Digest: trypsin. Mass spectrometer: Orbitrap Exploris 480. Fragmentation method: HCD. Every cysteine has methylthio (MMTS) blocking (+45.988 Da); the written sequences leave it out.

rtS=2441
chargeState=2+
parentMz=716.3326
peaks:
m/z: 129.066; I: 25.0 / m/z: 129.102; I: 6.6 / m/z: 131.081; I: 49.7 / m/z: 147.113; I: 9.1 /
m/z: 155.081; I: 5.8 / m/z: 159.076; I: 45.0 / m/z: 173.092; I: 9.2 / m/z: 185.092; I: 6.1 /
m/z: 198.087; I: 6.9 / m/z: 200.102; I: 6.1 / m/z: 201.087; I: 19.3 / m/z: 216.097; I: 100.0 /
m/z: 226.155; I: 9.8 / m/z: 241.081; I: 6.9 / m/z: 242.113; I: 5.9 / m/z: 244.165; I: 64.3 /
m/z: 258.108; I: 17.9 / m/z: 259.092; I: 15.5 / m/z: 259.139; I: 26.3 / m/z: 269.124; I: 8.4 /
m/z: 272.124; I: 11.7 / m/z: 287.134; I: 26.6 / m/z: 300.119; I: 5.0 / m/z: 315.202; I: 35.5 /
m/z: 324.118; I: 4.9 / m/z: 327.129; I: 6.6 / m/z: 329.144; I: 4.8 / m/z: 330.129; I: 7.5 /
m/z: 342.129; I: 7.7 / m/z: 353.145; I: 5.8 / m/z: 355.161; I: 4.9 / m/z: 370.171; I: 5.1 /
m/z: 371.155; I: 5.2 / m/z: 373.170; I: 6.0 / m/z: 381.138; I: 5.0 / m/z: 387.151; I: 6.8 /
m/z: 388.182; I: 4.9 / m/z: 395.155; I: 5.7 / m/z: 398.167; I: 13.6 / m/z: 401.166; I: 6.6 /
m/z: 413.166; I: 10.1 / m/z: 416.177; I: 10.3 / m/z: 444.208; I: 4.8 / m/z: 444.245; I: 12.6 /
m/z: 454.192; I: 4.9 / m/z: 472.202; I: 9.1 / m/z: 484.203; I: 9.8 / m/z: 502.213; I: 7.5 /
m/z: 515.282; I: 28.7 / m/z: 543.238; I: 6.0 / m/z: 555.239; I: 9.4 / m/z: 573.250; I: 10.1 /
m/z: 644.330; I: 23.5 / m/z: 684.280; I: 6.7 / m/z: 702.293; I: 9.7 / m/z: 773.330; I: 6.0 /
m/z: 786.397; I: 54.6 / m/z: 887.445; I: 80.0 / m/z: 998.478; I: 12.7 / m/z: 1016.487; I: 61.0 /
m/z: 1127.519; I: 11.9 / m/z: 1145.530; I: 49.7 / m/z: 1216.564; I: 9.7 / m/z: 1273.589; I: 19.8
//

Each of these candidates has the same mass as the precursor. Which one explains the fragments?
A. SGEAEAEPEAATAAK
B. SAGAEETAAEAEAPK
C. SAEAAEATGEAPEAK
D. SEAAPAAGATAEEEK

Option: B; peptide: SAGAEETAAEAEAPK.

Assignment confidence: 99%
Peaks accounted for: 129.066 -> internal AG, 129.102 -> y1-H2O, 131.081 -> a2, 147.113 -> y1, 155.081 -> internal TA-H2O, 159.076 -> b2, 173.092 -> internal TA, 198.087 -> b3-H2O, 200.102 -> internal AGA, 201.087 -> internal AE, 216.097 -> b3, 226.155 -> y2-H2O, 241.081 -> internal EE-H2O, 244.165 -> y2, 258.108 -> internal GAE, 259.092 -> internal EE, 259.139 -> a4, 269.124 -> b4-H2O, 272.124 -> internal AAE, 287.134 -> b4, 315.202 -> y3, 329.144 -> internal AGAE, 330.129 -> internal AEE, 373.170 -> internal ETAA, 387.151 -> internal GAEE, 388.182 -> a5, 398.167 -> b5-H2O, 401.166 -> internal AEAE, 416.177 -> b5, 444.245 -> y4, 515.282 -> y5, 644.330 -> y6, 786.397 -> y8, 887.445 -> y9, 998.478 -> y10-H2O, 1016.487 -> y10, 1127.519 -> y11-H2O, 1145.530 -> y11, 1216.564 -> y12, 1273.589 -> y13